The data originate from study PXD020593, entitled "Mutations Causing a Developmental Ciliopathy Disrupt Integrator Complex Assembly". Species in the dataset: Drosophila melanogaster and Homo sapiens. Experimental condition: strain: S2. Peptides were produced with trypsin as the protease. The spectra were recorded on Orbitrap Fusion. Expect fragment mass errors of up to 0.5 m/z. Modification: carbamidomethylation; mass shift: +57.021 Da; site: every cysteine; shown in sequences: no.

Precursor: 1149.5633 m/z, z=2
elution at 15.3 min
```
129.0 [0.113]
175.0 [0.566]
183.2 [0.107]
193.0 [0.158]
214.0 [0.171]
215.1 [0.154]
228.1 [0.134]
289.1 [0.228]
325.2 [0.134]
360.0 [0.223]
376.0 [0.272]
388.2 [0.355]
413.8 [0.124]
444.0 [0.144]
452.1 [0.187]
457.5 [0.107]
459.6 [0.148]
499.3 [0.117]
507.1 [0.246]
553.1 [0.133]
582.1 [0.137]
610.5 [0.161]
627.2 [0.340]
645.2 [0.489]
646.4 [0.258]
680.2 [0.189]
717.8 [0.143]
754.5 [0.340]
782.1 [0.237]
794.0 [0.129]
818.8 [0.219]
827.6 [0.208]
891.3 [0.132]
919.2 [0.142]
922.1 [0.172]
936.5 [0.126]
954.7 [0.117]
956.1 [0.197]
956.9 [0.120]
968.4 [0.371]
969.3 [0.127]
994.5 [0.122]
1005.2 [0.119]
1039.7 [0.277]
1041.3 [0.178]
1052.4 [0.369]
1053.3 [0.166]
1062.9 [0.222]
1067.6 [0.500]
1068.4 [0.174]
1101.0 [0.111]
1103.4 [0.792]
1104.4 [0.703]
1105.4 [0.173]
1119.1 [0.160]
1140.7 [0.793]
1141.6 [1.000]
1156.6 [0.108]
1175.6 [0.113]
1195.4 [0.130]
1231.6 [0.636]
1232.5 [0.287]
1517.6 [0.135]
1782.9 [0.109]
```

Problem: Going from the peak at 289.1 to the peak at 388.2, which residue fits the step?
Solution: The peaks are 99.1 apart, matching valine (V) with residue mass 99.1.

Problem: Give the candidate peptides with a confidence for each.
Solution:
1) SSNVKEHGEVGAPSANLNNAFR [0.99]

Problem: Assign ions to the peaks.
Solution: 175.0 (y1+ or b2+); 289.1 (b3+); 360.0 (a4+); 388.2 (b4+); 499.3 (b5-NH3+); 507.1 (y4+); 627.2 (b6-H2O+); 645.2 (b6+); 782.1 (b7+); 827.6 (y16++); 919.2 (y8+); 956.1 (y18++); 968.4 (b9+); 969.3 (b9+ 13C); 1067.6 (b10+); 1068.4 (b10+ 13C); 1103.4 (y10+); 1104.4 (y10+ 13C); 1140.7 (p-H2O++); 1156.6 (y11-H2O+); 1195.4 (b12+); 1231.6 (y12+); 1232.5 (y12+ 13C); 1782.9 (y17+)